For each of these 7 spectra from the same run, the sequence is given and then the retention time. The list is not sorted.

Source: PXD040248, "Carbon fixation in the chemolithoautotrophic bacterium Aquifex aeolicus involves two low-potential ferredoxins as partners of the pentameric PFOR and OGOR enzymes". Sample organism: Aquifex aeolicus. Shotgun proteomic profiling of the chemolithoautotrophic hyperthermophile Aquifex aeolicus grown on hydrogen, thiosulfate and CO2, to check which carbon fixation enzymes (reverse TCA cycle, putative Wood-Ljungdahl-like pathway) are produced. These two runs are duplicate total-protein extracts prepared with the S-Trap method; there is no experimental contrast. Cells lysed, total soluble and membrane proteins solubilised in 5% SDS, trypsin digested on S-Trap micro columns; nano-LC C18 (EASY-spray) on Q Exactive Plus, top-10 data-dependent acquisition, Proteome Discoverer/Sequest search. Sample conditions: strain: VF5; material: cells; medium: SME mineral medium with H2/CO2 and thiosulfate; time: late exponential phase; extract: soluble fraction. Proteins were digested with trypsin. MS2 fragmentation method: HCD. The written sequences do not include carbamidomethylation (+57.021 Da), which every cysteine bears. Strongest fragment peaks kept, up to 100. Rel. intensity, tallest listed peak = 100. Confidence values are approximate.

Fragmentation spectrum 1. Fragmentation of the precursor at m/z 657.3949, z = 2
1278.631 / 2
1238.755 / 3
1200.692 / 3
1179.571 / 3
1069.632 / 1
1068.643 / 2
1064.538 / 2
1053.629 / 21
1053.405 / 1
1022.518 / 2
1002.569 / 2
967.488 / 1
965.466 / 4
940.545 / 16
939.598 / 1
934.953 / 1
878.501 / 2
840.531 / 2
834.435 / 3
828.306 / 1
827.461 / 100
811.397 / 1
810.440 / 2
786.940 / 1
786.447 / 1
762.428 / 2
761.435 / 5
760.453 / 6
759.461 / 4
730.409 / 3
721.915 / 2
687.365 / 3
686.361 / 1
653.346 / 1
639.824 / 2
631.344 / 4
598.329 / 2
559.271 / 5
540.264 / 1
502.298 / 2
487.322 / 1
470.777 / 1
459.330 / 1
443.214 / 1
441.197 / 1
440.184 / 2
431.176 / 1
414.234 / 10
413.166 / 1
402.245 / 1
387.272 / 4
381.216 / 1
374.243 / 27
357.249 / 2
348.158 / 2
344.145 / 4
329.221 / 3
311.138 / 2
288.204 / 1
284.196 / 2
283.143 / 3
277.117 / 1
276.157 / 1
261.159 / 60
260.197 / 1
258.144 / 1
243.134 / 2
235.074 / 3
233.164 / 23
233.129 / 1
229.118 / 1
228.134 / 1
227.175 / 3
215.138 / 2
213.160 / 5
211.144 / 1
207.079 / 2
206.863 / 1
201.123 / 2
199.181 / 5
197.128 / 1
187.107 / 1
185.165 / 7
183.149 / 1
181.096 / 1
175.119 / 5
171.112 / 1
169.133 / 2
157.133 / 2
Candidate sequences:
1. IFIIPVEDVIR (prob. 99%)
Labelled peaks:
| m/z | ion |
|---|---|
| 169.133 | int PV-CO |
| 175.119 | y1 |
| 183.149 | int IP-CO |
| 185.165 | int VI-CO |
| 197.128 | int PV |
| 199.181 | int II-CO |
| 201.123 | int VE-CO |
| 211.144 | int IP |
| 213.160 | int VI |
| 227.175 | int II |
| 229.118 | int VE |
| 233.164 | a2 |
| 261.159 | b2 |
| 288.204 | y2 |
| 344.145 | int VED |
| 374.243 | b3 |
| 387.272 | y3 |
| 414.234 | y7++ |
| 441.197 | int PVED |
| 443.214 | int VEDV |
| 459.330 | a4 |
| 470.777 | y8++ |
| 487.322 | b4 |
| 502.298 | y4 |
| 540.264 | int PVEDV |
| 631.344 | y5 |
| 653.346 | int PVEDVI |
| 730.409 | y6 |
| 810.440 | y7-NH3 |
| 827.461 | y7 |
| 940.545 | y8 |
| 1053.629 | y9 |
| 1200.692 | y10 |
Likely interfering peptide: M(+15.99)SLDDIVDVMFKGPEEK, 3+, precursor 656.98. Ions: b2 235.074, y2 276.157, b3 348.158, y5 559.271, y6 687.365, y7 834.435, y9 1064.538, y10 1179.571, y11 1278.631
RT: 134.6 min

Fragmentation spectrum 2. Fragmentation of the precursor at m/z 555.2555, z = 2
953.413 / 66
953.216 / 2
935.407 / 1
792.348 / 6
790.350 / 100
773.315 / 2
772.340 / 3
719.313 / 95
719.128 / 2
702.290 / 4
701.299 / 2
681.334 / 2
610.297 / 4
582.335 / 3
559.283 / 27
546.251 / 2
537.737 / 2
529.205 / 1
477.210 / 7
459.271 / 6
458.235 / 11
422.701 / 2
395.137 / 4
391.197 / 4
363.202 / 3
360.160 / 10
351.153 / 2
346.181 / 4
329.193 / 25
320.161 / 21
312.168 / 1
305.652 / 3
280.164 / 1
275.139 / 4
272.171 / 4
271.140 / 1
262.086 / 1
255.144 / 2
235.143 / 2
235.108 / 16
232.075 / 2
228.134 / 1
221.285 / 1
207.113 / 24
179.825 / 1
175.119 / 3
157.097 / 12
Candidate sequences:
1. GVYACTEGPR (prob. 99%)
Labelled peaks:
| m/z | ion |
|---|---|
| 157.097 | b2 |
| 175.119 | y1 |
| 207.113 | int YA-CO |
| 232.075 | int AC |
| 235.108 | int YA |
| 255.144 | y2-NH3 |
| 262.086 | int CT |
| 271.140 | y5-H2O++ |
| 272.171 | y2 |
| 312.168 | y3-NH3 |
| 320.161 | b3 |
| 329.193 | y3 |
| 351.153 | y6-H2O++ |
| 360.160 | y6++ |
| 363.202 | a4 |
| 391.197 | b4 |
| 395.137 | int YAC |
| 458.235 | y4 |
| 477.210 | y8++ |
| 546.251 | p-H2O++ |
| 559.283 | y5 |
| 701.299 | y6-H2O |
| 702.290 | y6-NH3 |
| 719.313 | y6 |
| 772.340 | y7-H2O |
| 790.350 | y7 |
| 953.413 | y8 |
RT: 36.0 min

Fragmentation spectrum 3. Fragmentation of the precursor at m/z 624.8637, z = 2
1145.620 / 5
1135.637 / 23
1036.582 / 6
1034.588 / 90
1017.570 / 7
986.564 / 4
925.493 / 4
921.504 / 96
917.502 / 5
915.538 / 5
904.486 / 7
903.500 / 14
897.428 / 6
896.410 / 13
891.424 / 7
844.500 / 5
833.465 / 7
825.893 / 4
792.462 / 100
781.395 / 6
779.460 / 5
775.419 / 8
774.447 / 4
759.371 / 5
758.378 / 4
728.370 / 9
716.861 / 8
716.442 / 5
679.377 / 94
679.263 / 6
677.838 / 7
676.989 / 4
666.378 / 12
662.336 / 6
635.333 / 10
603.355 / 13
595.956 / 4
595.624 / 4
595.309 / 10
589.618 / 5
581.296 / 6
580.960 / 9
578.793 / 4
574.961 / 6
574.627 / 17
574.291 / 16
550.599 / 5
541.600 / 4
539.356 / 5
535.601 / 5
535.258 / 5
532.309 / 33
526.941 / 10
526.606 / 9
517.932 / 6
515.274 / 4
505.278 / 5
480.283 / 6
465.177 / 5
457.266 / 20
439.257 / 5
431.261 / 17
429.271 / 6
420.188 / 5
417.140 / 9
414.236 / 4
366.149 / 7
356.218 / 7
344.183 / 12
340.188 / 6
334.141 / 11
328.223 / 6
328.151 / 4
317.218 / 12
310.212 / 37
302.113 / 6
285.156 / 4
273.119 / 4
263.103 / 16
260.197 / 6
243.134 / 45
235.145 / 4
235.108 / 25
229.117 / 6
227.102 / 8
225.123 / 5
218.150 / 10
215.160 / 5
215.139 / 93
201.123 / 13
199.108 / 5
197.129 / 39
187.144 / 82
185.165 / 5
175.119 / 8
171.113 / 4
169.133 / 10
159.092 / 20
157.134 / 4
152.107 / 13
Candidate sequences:
1. LTLEIFTNGIK (prob. 99%)
Labelled peaks:
| m/z | ion |
|---|---|
| 171.113 | int GI |
| 187.144 | a2 |
| 197.129 | b2-H2O |
| 215.139 | b2 |
| 225.123 | int LE-H2O |
| 243.134 | int LE |
| 260.197 | y2 |
| 273.119 | int TNG |
| 285.156 | int NGI |
| 310.212 | b3-H2O |
| 317.218 | y3 |
| 328.223 | b3 |
| 344.183 | int TLE |
| 356.218 | int LEI |
| 414.236 | y4-NH3 |
| 420.188 | int FTNG |
| 429.271 | a4 |
| 431.261 | y4 |
| 439.257 | b4-H2O |
| 457.266 | b4 |
| 532.309 | y5 |
| 679.377 | y6 |
| 774.447 | y7-H2O |
| 792.462 | y7 |
| 903.500 | y8-H2O |
| 921.504 | y8 |
| 1017.570 | y9-NH3 |
| 1034.588 | y9 |
| 1135.637 | y10 |
RT: 128.2 min

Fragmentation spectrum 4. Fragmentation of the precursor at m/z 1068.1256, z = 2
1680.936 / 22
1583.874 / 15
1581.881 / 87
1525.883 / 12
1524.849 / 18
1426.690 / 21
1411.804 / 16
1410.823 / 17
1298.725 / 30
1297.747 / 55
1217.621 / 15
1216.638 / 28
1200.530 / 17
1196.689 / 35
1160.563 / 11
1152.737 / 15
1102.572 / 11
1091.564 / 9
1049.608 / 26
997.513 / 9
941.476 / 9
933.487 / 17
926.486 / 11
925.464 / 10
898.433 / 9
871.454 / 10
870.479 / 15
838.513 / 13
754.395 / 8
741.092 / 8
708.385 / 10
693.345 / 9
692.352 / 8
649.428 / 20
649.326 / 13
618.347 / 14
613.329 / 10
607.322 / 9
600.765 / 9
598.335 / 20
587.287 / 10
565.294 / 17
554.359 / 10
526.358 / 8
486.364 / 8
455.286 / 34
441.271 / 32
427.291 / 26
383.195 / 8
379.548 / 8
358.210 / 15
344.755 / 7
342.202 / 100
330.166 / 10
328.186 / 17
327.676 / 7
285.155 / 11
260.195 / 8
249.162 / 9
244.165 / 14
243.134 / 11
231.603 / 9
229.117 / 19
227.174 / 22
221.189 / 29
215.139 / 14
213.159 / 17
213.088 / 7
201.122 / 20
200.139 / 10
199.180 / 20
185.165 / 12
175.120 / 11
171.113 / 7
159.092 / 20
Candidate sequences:
1. LLDLVGNLTFSEAIYLLLK (prob. 99%)
Labelled peaks:
| m/z | ion |
|---|---|
| 199.180 | a2 |
| 227.174 | b2 |
| 260.195 | y2 |
| 285.155 | int GNL |
| 328.186 | int DLV |
| 342.202 | b3 |
| 427.291 | a4 |
| 441.271 | int LDLV |
| 455.286 | b4 |
| 486.364 | y4 |
| 526.358 | a5 |
| 554.359 | b5 |
| 649.428 | y5 |
| 708.385 | b7-NH3 |
| 838.513 | b8 |
| 1049.608 | y9 |
| 1196.689 | y10 |
| 1297.747 | y11 |
| 1410.823 | y12 |
| 1524.849 | y13 |
| 1581.881 | y14 |
| 1680.936 | y15 |
RT: 141.8 min

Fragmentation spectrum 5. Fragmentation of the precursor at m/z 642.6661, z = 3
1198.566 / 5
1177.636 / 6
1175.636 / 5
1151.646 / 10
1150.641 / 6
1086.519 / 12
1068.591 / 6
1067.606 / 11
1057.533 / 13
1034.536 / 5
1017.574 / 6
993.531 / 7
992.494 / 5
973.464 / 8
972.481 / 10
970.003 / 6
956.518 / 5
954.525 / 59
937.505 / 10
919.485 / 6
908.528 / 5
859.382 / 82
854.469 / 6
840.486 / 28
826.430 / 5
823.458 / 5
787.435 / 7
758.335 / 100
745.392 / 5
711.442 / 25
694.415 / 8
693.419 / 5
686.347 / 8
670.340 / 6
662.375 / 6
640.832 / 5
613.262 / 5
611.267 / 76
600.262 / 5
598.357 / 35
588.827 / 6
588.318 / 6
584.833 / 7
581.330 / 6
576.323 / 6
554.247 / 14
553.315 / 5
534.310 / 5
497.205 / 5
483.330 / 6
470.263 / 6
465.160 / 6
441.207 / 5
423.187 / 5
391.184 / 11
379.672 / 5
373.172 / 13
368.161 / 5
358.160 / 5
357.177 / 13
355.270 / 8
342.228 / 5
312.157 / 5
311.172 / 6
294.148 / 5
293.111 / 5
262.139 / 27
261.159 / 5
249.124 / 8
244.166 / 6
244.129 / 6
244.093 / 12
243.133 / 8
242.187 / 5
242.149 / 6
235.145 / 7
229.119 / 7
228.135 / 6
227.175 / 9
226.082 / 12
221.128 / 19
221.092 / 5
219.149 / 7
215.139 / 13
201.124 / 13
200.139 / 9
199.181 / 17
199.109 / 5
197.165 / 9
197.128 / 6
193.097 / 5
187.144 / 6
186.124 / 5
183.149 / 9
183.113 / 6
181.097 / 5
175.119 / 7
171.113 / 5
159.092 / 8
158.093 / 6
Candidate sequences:
1. KILQDIENLTFGYEDK (prob. 99%)
Labelled peaks:
| m/z | ion |
|---|---|
| 187.144 | int LT-CO |
| 193.097 | int GY-CO |
| 197.128 | int LT-H2O |
| 199.181 | int IL-CO |
| 200.139 | int NL-CO |
| 201.124 | int DI-CO |
| 215.139 | int LT |
| 221.092 | int GY |
| 221.128 | int TF-CO |
| 227.175 | int IL |
| 228.135 | int NL |
| 229.119 | int DI |
| 242.149 | int LQ |
| 242.187 | b2 |
| 243.133 | int IE |
| 244.093 | int QD |
| 244.129 | y2-H2O |
| 249.124 | int TF |
| 262.139 | y2 |
| 293.111 | int YE |
| 355.270 | b3 |
| 357.177 | int LQD |
| 358.160 | int DIE |
| 368.161 | int FGY |
| 373.172 | y3-H2O |
| 379.672 | y6++ |
| 391.184 | y3 |
| 465.160 | int GYED |
| 470.263 | int ILQD |
| 483.330 | b4 |
| 497.205 | int FGYE |
| 534.310 | b9++ |
| 554.247 | y4 |
| 576.323 | b10-NH3++ |
| 581.330 | b5-NH3 |
| 584.833 | b10++ |
| 598.357 | b5 |
| 611.267 | y5 |
| 694.415 | b6-NH3 |
| 711.442 | b6 |
| 758.335 | y6 |
| 823.458 | b7-NH3 |
| 840.486 | b7 |
| 859.382 | y7 |
| 937.505 | b8-NH3 |
| 954.525 | b8 |
| 972.481 | y8 |
| 1067.606 | b9 |
| 1086.519 | y9 |
| 1150.641 | b10-H2O |
| 1151.646 | b10-NH3 |
RT: 131.0 min

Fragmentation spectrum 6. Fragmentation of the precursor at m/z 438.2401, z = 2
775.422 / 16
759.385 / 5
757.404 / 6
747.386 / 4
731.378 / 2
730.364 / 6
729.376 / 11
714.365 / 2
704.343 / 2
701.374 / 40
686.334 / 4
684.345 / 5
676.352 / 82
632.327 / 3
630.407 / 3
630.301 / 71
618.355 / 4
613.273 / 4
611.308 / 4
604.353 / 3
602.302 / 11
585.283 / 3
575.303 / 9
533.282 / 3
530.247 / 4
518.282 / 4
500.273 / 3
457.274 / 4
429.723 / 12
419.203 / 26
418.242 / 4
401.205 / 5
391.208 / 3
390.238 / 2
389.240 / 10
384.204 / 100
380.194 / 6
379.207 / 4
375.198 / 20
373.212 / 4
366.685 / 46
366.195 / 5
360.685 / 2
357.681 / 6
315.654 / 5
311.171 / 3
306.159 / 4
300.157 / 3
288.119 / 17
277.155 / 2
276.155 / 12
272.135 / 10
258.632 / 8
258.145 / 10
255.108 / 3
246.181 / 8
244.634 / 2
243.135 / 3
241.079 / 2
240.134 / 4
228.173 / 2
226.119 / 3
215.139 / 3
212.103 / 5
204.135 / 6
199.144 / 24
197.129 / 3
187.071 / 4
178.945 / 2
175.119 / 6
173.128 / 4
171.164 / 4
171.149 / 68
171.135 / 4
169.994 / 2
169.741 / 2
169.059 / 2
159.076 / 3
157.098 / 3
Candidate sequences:
1. RDFPNVK (prob. 85%)
Labelled peaks:
| m/z | ion |
|---|---|
| 228.173 | y2-H2O |
| 246.181 | y2 |
| 255.108 | b2-NH3 |
| 258.632 | b4++ |
| 272.135 | b2 |
| 311.171 | int PNV |
| 315.654 | b5++ |
| 391.208 | a3 |
| 419.203 | b3 |
| 429.723 | p-NH3++ |
| 457.274 | y4 |
| 602.302 | a5 |
| 613.273 | b5-NH3 |
| 630.301 | b5 |
| 701.374 | a6 |
| 729.376 | b6 |
Likely interfering peptide: VVTGEIEK, 2+, precursor 437.75. Ions: b2 199.144, y2 276.155, y3 389.240, y4 518.282, y5 575.303, y6 676.352, y7 775.422
RT: 24.7 min

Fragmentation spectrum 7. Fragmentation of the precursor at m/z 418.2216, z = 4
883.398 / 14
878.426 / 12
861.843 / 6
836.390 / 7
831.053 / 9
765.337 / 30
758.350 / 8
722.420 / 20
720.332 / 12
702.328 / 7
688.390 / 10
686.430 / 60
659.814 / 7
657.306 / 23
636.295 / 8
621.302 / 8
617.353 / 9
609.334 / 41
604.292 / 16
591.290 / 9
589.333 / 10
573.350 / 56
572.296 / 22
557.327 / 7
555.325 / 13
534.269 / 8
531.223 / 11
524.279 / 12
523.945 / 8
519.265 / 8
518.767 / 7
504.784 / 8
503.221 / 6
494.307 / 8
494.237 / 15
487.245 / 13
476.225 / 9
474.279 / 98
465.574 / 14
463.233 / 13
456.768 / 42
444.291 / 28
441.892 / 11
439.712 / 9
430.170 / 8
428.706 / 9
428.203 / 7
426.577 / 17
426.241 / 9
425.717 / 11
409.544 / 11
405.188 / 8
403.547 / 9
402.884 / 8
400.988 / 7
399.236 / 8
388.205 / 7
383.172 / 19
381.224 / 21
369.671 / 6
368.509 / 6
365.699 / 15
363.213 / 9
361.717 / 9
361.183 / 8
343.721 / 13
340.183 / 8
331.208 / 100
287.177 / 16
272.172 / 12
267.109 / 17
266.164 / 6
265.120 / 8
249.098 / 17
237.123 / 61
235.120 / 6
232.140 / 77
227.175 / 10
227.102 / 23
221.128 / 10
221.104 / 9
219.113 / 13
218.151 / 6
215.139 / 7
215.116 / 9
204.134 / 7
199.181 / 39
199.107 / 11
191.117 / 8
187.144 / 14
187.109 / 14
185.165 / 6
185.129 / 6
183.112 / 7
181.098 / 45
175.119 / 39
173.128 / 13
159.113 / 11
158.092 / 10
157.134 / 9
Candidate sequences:
1. TYEHINPELVGNKR (prob. 99%)
Labelled peaks:
| m/z | ion |
|---|---|
| 158.092 | y1-NH3 |
| 175.119 | y1 |
| 237.123 | a2 |
| 265.120 | b2 |
| 287.177 | y5++ |
| 343.721 | y6++ |
| 399.236 | y7-H2O++ |
| 426.241 | y11+++ |
| 428.203 | b7++ |
| 430.170 | int YEH |
| 456.768 | y8++ |
| 474.279 | y4 |
| 494.237 | int EHIN |
| 504.784 | y9-H2O++ |
| 531.223 | b4 |
| 573.350 | y5 |
| 686.430 | y6 |
| 758.350 | b6 |
RT: 50.9 min